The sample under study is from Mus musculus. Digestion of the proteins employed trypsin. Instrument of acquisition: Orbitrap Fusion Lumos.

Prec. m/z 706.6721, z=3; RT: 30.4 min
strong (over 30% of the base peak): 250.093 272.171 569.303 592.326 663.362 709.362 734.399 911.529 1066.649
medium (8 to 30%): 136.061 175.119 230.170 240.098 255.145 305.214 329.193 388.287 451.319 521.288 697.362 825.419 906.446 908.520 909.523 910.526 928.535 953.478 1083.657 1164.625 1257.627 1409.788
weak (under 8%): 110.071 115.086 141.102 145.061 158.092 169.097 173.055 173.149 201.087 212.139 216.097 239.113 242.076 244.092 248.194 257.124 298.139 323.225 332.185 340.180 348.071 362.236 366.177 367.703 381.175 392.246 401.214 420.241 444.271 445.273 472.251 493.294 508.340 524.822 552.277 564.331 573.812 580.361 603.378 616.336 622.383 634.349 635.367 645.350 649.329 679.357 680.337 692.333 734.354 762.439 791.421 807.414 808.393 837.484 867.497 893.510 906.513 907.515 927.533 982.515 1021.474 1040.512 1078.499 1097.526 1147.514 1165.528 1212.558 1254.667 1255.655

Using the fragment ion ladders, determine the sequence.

For precursor m/z 706.6721 and charge 3+: neutral mass 2116.994 Da.

y series, read from the C-terminus, starting from water plus a proton (19.018):
y1 175.119: +156.101 = R
y2 272.171: +97.052 = P
y3 401.214: +129.043 = E
y4 472.251: +71.037 = A
y5 569.303: +97.052 = P
y6 697.362: +128.059 = Q
y7 825.419: +128.057 = Q
y8 953.478: +128.059 = Q
y9 1040.512: +87.034 = S
y10 1097.526: +57.014 = G
y11 1212.558: +115.032 = D
Last y ion to MH+: 905.44 = a stretch that the mass alone does not identify

b-ion series, N-terminus onward, starting at 1.007 (a proton):
b1 392.246: +391.239 = S with the terminal +304.21
b2 521.288: +129.042 = E
b3 592.326: +71.038 = A
b4 663.362: +71.036 = A
b5 734.399: +71.037 = A
b6 791.421: +57.022 = G
b7 906.446: +115.025 = D
b8 1021.474: +115.028 = D
b9 1078.499: +57.025 = G
b10 1165.528: +87.029 = S

Assigned peptide (tmtpro)-SEAAAGDDGSQQQPAEPR, theoretical mass 2116.995 Da.

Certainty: firm
Peak assignments: 175.12 y1; 272.17 y2; 401.21 y3; 472.25 y4; 569.30 y5; 697.36 y6; 825.42 y7; 953.48 y8; 1040.51 y9; 1097.53 y10; 1212.56 y11; 392.25 b1; 521.29 b2; 592.33 b3; 663.36 b4; 734.40 b5; 791.42 b6; 906.45 b7; 1021.47 b8; 1078.50 b9; 1165.53 b10; 158.09 y1-NH3; 255.15 y2-NH3; 552.28 y5-NH3; 679.36 y6-H2O; 680.34 y6-NH3; 340.18 y6-H2O 2+; 807.41 y7-H2O; 808.39 y7-NH3; 645.35 b4-H2O; 1147.51 b10-H2O; 493.29 a2; 564.33 a3; 635.37 a4; 141.10 internal-PA-CO; 145.06 internal-GS; 169.10 internal-PA; 173.06 internal-GD; 201.09 internal-EA; 216.10 internal-SQ; 244.09 internal-AGD; 257.12 internal-QQ; 298.14 internal-PAE; 305.21 whole tag